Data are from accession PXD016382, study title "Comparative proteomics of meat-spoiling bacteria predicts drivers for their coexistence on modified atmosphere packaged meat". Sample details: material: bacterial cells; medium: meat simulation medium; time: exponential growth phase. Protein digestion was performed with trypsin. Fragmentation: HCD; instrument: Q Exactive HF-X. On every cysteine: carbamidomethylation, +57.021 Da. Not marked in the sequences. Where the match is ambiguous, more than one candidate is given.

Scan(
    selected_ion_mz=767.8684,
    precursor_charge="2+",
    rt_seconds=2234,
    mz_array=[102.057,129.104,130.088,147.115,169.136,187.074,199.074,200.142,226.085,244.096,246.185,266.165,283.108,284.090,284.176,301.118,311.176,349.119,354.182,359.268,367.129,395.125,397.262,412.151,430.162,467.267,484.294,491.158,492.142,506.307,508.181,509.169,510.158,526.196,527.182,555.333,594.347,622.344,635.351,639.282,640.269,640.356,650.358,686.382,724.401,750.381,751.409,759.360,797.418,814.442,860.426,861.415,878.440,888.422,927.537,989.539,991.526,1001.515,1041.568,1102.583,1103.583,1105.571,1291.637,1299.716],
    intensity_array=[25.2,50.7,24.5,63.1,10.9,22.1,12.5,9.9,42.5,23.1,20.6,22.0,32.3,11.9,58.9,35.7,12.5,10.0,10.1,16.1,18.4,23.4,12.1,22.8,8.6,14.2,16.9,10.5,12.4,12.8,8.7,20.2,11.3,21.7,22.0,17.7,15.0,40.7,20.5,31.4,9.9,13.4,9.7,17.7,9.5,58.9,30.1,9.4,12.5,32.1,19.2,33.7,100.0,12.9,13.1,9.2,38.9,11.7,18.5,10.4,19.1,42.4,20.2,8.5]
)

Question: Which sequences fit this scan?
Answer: ENGENIQDEM(ox)LVK, 0.99

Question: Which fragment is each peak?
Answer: a1 (102.057), y1-H2O (129.104), y1-NH3 (130.088), y1 (147.115), internal-GE (187.074), b2-H2O (226.085), b2 (244.096), y2 (246.185), b3-H2O (283.108), b3-NH3 (284.090), b3 (301.118), y3 (359.268), b4-H2O (412.151), b4 (430.162), y4 (506.307), b5-H2O (526.196), b5-NH3 (527.182), y5 (635.351), b6-H2O (639.282), b6-NH3 (640.269), y6-CH4SO (686.382), y6 (750.381), prec-NH3++ (759.360), y7-CH4SO (814.442), y7-H2O (860.426), y7-NH3 (861.415), y7 (878.440), y8 (991.526), y9-CH4SO (1041.568), y9 (1105.571), y11 (1291.637)

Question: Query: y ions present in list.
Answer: y1, y2, y3, y4, y5, y6, y7, y8, y9 and y11.

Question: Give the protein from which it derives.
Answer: ATP synthase subunit b (atpF, A0AAW9JYK0, Carnobacterium maltaromaticum), residues 89 to 101.

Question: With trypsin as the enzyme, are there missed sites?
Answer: No, none.

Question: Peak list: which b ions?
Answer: b2, b3 and b4.